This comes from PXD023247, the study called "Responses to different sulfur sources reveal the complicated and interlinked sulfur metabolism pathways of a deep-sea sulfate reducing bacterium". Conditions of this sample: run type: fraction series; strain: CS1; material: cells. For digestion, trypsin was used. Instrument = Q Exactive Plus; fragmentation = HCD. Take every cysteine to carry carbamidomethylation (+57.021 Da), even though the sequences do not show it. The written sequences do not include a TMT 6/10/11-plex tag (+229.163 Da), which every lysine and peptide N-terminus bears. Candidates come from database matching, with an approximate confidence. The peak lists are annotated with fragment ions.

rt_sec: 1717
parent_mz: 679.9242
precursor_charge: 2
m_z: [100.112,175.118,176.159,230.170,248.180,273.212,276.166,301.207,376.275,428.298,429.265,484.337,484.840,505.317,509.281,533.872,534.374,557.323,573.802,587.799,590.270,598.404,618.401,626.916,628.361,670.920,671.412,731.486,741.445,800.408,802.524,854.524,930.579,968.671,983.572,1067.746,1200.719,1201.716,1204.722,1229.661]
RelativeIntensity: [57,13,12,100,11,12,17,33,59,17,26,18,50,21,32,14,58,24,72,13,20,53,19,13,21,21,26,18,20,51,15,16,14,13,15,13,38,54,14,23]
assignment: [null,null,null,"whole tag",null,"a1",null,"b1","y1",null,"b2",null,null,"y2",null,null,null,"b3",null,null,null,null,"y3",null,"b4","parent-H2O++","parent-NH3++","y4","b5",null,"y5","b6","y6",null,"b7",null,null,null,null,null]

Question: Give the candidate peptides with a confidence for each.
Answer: AQQALLEK (prob. 99%)